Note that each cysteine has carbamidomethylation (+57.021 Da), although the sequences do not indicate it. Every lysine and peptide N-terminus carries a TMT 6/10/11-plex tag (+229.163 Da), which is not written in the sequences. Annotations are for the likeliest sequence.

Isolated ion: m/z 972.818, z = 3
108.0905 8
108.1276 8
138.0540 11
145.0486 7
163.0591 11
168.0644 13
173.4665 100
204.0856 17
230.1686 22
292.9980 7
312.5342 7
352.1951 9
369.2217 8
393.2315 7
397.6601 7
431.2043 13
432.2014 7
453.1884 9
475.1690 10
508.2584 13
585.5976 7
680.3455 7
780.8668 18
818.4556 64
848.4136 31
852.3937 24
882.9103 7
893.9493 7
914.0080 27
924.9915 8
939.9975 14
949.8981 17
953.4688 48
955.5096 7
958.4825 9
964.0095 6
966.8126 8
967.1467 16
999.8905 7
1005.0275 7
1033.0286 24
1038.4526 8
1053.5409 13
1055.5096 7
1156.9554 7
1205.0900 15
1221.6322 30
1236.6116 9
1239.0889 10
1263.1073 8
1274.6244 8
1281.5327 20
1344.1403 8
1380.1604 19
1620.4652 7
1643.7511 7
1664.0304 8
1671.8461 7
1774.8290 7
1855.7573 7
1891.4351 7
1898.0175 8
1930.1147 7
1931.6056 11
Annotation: y3 +PPR at 369.2217, y10 at 1053.5409, y12 +PA at 1221.6322, y14++ +GK at 818.4556, y17++ +GAD at 939.9975, y19++ +GE at 1033.0286, y23++ at 1205.0900, b1 +Y at 393.2315, b2 +D at 508.2584, b4 +TA at 680.3455, b6 +GD at 852.3937, b8 +GE at 1038.4526, b11 +GAD at 1281.5327, b13++ +GK at 848.4136, b21++ at 1239.0889, b22++ +A at 1274.6244, y3-NH3 at 352.1951, precursor-H2O+++ at 966.8126, precursor-NH3+++ at 967.1467, cleaved tag at 230.1686
Leading candidate: YDTAGDGEGADGKPASQAQAQAPPR - 0.90
PTMs: only the fixed ones
Elemental formula: C117[13C]8H196N34[15N]2O44
Bonds covered: 10 of 24
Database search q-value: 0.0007
From protein: RRM domain-containing protein (CTHT_0057890, G0SCN8)
Protein's organism: Chaetomium thermophilum
Precursor neutral mass: 2915.432 Da
Order not fixed by the main ion series: T3-A4, G5-D6, G7-E8, G9-D11, G12-K13, P14-A15, S16-Q21, P23-R25

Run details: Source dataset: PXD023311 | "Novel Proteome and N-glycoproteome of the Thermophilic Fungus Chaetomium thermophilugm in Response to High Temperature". The sample is from Thermochaetoides thermophila. Conditions of this sample: strain: CGMCC 3.17990; material: mycelium; medium: CCM medium; time: 3 days growth; temperature: 30, 50 and 55 °C mixed in one TMT set; fraction: 5. For digestion, trypsin was used. Fragmentation: HCD; instrument: Q Exactive Plus.